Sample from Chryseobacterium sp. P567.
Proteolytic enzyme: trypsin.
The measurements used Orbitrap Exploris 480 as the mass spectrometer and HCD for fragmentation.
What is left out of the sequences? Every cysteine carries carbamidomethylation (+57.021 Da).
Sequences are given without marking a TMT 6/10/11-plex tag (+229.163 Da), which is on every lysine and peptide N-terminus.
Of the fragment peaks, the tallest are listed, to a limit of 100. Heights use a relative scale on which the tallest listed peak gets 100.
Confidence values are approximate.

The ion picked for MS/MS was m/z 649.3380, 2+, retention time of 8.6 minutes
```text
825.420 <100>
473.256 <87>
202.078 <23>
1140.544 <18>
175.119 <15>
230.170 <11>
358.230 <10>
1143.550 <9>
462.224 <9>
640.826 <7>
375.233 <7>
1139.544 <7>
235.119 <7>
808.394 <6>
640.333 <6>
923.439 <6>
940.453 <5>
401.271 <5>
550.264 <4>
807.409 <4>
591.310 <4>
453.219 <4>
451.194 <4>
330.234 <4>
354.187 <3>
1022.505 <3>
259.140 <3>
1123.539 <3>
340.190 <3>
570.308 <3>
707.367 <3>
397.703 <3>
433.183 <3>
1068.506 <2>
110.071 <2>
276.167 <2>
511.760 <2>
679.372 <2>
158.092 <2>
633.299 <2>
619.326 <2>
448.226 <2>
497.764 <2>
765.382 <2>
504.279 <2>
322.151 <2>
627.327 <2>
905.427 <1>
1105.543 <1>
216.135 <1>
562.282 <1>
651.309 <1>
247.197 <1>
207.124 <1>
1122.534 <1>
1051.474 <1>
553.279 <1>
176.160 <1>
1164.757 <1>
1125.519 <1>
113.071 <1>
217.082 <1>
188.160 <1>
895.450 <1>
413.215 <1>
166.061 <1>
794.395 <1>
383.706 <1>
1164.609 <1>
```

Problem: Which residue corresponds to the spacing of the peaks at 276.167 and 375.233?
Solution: The residue matching the gap of 99.066 is valine (V), residue mass 99.068.

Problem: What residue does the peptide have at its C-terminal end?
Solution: Residue: arginine (R).

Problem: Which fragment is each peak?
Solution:
ion	m/z
y1 +R	175.119
y2 +T	276.167
y3 +V	375.233
y4 +E	504.279
y5 +S	591.310
y7 +PH	825.420
y7++	413.215
y8 +D	940.453
b1 +Q	358.230
b2 +D	473.256
b3 +P	570.308
b4 +H	707.367
b4++	354.187
b5 +S	794.395
b5++	397.703
b6 +E	923.439
b6++	462.224
b7 +V	1022.505
b7++	511.760
b8++ +T	562.282
y1-NH3	158.092
y2-NH3	259.140
y7-H2O	807.409
y7-NH3	808.394
b3-NH3	553.279
b6-H2O	905.427
b6-H2O++	453.219
b8-H2O	1105.543
a1	330.234
a4	679.372
a6	895.450
parent-H2O++	640.333
parent-NH3++	640.826
PH-CO internal	207.124
SE internal	217.082
PH internal	235.119
PHS internal	322.151
PHSE internal	451.194
PHSEV internal	550.264
PHSEVT internal	651.309
immonium H	110.071
tag ion	230.170

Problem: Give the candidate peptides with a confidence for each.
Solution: QDPHSEVTR
Probability: 0.99